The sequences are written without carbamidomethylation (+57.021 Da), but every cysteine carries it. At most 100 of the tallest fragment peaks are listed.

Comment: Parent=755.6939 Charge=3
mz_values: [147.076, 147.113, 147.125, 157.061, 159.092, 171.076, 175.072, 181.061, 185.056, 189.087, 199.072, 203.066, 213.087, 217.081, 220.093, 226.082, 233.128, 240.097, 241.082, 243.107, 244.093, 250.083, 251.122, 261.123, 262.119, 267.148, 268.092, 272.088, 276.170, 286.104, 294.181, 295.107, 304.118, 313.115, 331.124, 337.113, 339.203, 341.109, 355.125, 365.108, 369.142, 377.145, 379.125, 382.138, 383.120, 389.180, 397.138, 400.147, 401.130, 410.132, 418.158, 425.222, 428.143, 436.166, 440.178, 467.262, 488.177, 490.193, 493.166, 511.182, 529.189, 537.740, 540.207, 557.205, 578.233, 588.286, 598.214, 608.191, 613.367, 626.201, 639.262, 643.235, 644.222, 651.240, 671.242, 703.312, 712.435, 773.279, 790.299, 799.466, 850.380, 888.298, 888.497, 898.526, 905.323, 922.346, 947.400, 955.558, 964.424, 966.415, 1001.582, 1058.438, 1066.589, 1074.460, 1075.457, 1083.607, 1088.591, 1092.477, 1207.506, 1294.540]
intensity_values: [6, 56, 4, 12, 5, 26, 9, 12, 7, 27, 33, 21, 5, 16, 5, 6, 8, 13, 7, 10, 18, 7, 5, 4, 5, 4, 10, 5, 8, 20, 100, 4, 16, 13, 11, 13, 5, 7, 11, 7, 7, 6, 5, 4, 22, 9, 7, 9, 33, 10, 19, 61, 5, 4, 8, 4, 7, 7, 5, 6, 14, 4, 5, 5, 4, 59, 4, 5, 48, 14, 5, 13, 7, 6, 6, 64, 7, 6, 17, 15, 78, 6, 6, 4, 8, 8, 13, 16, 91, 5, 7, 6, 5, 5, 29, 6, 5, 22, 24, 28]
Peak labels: 147.11: y1 | 241.08: b2-H2O | 613.37: y5 | 712.44: y6 | 799.47: y7 | 905.32: b8-NH3 | 922.35: b8 | 955.56: y9 | 1066.59: y10-NH3 | 1083.61: y10
Peptide call: EESSPDYNPYQGVSVPLQQK
Reliability: 90%
Formula: C99H149N25O36
Monoisotopic mass: 2264.0597 Da
Precursor mass error: +0.1 ppm
Bonds covered: 7 of 19
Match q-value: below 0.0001
Observed mass: 2264.060 Da
Residues the ladder does not order: E1-N8, P9-Y10, G12-V13, P16-Q19

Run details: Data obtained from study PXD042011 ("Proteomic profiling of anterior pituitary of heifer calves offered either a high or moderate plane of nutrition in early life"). Sample source (organism): Bos taurus. The protein sample was treated with trypsin for digestion. Spectra were acquired by HCD fragmentation; the instrument was Q Exactive HF.